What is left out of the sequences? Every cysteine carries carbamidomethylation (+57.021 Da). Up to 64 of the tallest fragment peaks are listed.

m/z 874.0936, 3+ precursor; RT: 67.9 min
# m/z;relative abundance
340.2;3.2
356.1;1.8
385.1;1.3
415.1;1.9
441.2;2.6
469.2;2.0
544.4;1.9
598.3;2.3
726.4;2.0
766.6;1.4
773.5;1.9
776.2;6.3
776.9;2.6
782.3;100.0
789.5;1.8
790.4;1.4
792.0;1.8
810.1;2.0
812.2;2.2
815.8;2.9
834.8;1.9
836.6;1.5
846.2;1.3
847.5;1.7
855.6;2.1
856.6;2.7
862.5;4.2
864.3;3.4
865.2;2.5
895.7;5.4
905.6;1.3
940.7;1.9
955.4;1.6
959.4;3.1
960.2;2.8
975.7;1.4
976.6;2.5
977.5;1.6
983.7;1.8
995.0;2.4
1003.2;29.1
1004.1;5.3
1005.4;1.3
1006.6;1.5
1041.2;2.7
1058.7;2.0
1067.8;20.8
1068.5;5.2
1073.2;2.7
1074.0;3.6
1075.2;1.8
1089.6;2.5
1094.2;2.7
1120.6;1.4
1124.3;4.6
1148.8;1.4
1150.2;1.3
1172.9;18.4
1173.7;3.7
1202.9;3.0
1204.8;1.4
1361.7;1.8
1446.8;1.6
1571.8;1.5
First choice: EFPIESQCVLLSSFGSLGVEHER, probability 0.90
Modifications: only the fixed ones
Fragment matches: 782.3 = y21³⁺; 1003.2 = y18²⁺; 1067.8 = y19²⁺; 1172.9 = y21²⁺; 895.7 = y16²⁺; 1124.3 = y20²⁺; 959.4 = y17²⁺; 815.8 = y15²⁺; 441.2 = y3; 976.6 = b18²⁺; 598.3 = b5-H2O; 469.2 = b4-H2O; 726.4 = y6

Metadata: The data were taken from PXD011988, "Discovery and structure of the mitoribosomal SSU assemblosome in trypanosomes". The material is from Trypanosoma brucei brucei TREU927. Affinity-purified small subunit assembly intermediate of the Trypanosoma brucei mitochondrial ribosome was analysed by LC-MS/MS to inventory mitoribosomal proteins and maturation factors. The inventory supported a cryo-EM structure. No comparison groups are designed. Reduction (TCEP), alkylation (iodoacetamide), Lys-C and trypsin digestion, Sep-Pak tC18 cleanup; LC-MS/MS on LTQ Orbitrap Elite, 120,000 resolution MS1, ion trap fragmentation. Recorded for this sample: strain: TREU927; material: affinity-purified mitoribosomal small subunit assembly intermediate. Proteins were proteolysed with trypsin. The instrument was LTQ Orbitrap Elite. Fragment m/z values are accurate only to about 0.5.